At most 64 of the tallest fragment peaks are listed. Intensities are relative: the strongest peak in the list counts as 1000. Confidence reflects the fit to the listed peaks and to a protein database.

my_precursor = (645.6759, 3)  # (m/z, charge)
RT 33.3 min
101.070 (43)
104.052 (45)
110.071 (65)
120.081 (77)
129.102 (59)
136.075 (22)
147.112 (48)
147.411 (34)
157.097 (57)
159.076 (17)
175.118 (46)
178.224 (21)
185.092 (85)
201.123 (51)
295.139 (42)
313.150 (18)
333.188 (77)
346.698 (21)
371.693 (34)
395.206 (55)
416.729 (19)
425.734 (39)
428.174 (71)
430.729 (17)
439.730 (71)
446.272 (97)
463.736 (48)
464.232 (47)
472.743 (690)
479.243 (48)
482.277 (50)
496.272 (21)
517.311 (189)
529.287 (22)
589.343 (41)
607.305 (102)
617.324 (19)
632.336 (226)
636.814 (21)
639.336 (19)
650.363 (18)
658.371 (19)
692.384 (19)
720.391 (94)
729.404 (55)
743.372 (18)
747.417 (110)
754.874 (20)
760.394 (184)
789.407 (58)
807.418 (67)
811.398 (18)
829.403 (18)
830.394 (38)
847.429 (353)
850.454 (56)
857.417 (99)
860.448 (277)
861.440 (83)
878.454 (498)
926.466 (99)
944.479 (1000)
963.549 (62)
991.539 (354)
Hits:
1. MPLHQISAIPSQDAISAR, probability 99%
Elemental formula: C83H139N25O26S; Calculated monoisotopic mass: 1934.0044 Da; Precursor error: +0.8 ppm; Bonds covered: 13 of 17; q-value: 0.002; Cleavage: one end was not made by the enzyme
Fragment ions: [(175.118, "y1"), (333.188, "y3"), (446.272, "y4"), (517.311, "y5"), (632.336, "y6"), (760.394, "y7"), (847.429, "y8"), (944.479, "y9"), (472.743, "y9^2"), (529.287, "y10^2"), (479.243, "b4"), (607.305, "b5"), (720.391, "b6"), (807.418, "b7"), (878.454, "b8"), (439.730, "b8^2"), (991.539, "b9"), (496.272, "b9^2"), (743.372, "y7-NH3"), (371.693, "y7-H2O^2"), (830.394, "y8-NH3"), (926.466, "y9-H2O"), (463.736, "y9-H2O^2"), (464.232, "y9-NH3^2"), (789.407, "b7-H2O"), (395.206, "b7-H2O^2"), (860.448, "b8-H2O"), (430.729, "b8-H2O^2"), (692.384, "a6"), (850.454, "a8"), (963.549, "a9"), (157.097, "int(PS-CO)"), (159.076, "int(SA)"), (185.092, "int(PS)"), (201.123, "int(IS)"), (295.139, "int(PSQ-H2O)"), (313.150, "int(PSQ)"), (428.174, "int(PSQD)"), (589.343, "int(PLHQI)"), (101.070, "imm Q"), (104.052, "imm M"), (110.071, "imm H"), (861.440, "b8-H2O+i")]

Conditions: Conditions of this sample: run type: standard; material: synthetic tryptic peptide pool. These are HCD spectra acquired on Orbitrap Fusion ETD. No biological sample was used; the peptides were synthesised.